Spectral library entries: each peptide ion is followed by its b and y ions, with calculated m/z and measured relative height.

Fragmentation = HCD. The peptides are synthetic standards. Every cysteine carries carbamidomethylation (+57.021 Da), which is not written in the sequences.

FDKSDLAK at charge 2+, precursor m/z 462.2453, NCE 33
147.113; 0.76 y1
218.150; 0.35 y2
263.103; 0.24 b2
297.132; 0.04 b5²⁺
331.198; 0.20 y6²⁺
331.234; 0.35 y3
388.711; 0.43 y7²⁺
391.198; 0.06 b3
446.261; 0.16 y4
478.230; 0.08 b4
533.293; 1.00 y5
593.257; 0.27 b5
661.388; 0.85 y6
706.341; 0.23 b6
776.415; 0.87 y7

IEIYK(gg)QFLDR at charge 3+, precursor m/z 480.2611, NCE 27
175.119; 0.20 y1
243.134; 1.00 b2
275.653; 0.02 y4²⁺
290.146; 0.25 y2
356.218; 0.21 b3
381.213; 0.03 b5²⁺
403.230; 0.62 y3
445.243; 0.02 b6²⁺
460.751; 0.36 y6²⁺
519.281; 0.23 b4
542.283; 0.89 y7²⁺
550.298; 0.93 y4
598.825; 0.65 y8²⁺
663.346; 0.24 y9²⁺
678.357; 0.75 y5
761.419; 0.04 b5
889.478; 0.06 b6
920.495; 0.37 y6
1036.546; 0.03 b7
1083.558; 0.22 y7

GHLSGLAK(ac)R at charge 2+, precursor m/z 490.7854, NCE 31
175.119; 0.09 y1
195.088; 1.00 b2
308.172; 0.30 b3
395.204; 0.04 b4
416.262; 0.06 y3
462.275; 0.07 y8²⁺
529.346; 0.02 y4
586.367; 0.19 y5
673.399; 0.85 y6
786.483; 0.80 y7

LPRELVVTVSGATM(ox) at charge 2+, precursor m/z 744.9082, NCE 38
166.053; 0.92 y1
211.144; 0.03 b2
267.101; 1.00 y2
338.138; 0.07 y3
367.245; 0.05 b3
395.159; 0.04 y4
404.258; 0.02 b7²⁺
454.782; 0.04 b8²⁺
482.192; 0.08 y5
496.288; 0.07 b4
609.372; 0.09 b5
708.440; 0.27 b6
807.509; 0.26 b7
908.556; 0.28 b8
1007.625; 0.13 b9
1094.657; 0.08 b10
1151.678; 0.15 b11
1222.715; 0.13 b12
1323.763; 0.02 b13

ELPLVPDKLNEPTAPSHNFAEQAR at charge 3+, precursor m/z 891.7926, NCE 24
175.119; 0.02 y1
243.134; 0.03 b2
340.187; 0.03 b3
374.215; 0.02 y3
453.271; 0.08 b4
486.736; 0.03 y8²⁺
552.339; 0.10 b5
578.778; 0.12 y10²⁺
614.297; 0.02 y11²⁺
713.347; 0.09 y13²⁺
721.363; 0.01 y6
834.890; 0.02 y15²⁺
835.406; 0.05 y7
891.432; 1.00 y16²⁺
955.479; 0.04 y17²⁺
972.465; 0.01 y8
1012.993; 0.02 y18²⁺
1059.497; 0.02 y9
1061.519; 0.61 y19²⁺
1111.053; 0.07 y20²⁺
1150.582; 0.01 b21²⁺
1156.549; 0.09 y10
1167.595; 0.03 y21²⁺
1216.122; 0.10 y22²⁺
1248.683; 0.03 b11
1425.687; 0.03 y13

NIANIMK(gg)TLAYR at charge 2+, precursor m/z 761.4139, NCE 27
175.119; 0.13 y1
228.134; 0.55 b2
299.171; 0.31 b3
338.182; 0.21 y2
409.219; 0.26 y3
413.214; 0.29 b4
498.768; 0.03 y7²⁺
522.303; 0.15 y4
526.298; 0.27 b5
555.310; 0.09 y8²⁺
612.332; 0.16 y9²⁺
623.351; 0.36 y5
647.850; 0.64 y10²⁺
657.339; 0.06 b6
704.392; 0.33 y11²⁺
865.489; 0.35 y6
899.477; 0.10 b7
996.530; 1.00 y7
1000.524; 0.03 b8
1109.614; 0.36 y8
1113.609; 0.05 b9
1184.646; 0.07 b10
1223.656; 0.60 y9
1294.694; 0.72 y10
1347.709; 0.04 b11

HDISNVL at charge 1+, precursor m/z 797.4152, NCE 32
253.093; 1.00 b2
366.177; 0.53 b3
453.209; 0.22 b4
567.252; 0.41 b5
666.321; 0.71 b6

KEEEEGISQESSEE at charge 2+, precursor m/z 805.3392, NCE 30
148.060; 0.25 y1
258.145; 0.05 b2
277.103; 0.19 y2
364.135; 0.14 y3
387.187; 0.07 b3
451.167; 0.13 y4
451.709; 0.05 b8²⁺
516.230; 0.14 b4
645.273; 0.19 b5
702.294; 0.15 b6
708.268; 0.07 y6
795.300; 0.12 y7
815.378; 1.00 b7
902.410; 0.27 b8
1030.469; 0.31 b9
1159.511; 0.29 b10
1246.543; 0.22 b11
1333.575; 0.11 b12

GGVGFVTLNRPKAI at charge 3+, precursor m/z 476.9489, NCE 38
115.050; 0.09 b2
132.102; 0.11 y1
203.139; 0.09 y2
214.119; 0.11 b3
271.140; 0.08 b4
331.234; 0.02 y3
406.261; 0.06 y7²⁺
428.287; 0.11 y4
456.785; 0.17 y8²⁺
506.319; 0.10 y9²⁺
579.853; 0.02 y10²⁺
584.388; 0.09 y5
608.364; 0.04 y11²⁺
698.431; 0.53 y6
811.515; 0.44 y7
912.562; 1.00 y8
1011.631; 0.21 y9

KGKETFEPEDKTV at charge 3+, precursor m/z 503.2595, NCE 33
118.086; 0.10 y1
186.124; 0.04 b2
219.134; 0.18 y2
314.219; 0.04 b3
344.679; 1.00 y6²⁺
346.192; 0.09 b6²⁺
347.229; 0.09 y3
410.714; 0.20 b7²⁺
459.240; 0.05 b8²⁺
462.256; 0.14 y4
523.761; 0.02 b9²⁺
544.309; 0.07 b5
581.275; 0.05 b10²⁺
591.298; 0.10 y5
645.322; 0.04 b11²⁺
688.351; 0.66 y6
690.338; 0.05 y12²⁺
691.377; 0.09 b6
695.846; 0.04 b12²⁺
817.394; 0.02 y7
820.420; 0.19 b7
1161.542; 0.02 b10

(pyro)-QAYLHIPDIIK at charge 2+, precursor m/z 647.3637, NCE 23
147.113; 0.43 y1
260.197; 0.20 y2
346.140; 0.06 b3
373.281; 0.35 y3
418.255; 0.42 y7²⁺
459.224; 0.04 b4
461.227; 0.02 b8²⁺
474.797; 0.16 y8²⁺
488.308; 0.02 y4
517.769; 0.01 b9²⁺
556.329; 0.09 y9²⁺
574.311; 0.02 b10²⁺
585.361; 1.00 y5
596.283; 0.72 b5
698.445; 0.57 y6
709.367; 0.83 b6
835.504; 0.31 y7
921.446; 0.27 b8
948.588; 0.02 y8
1034.531; 0.27 b9
1147.615; 0.27 b10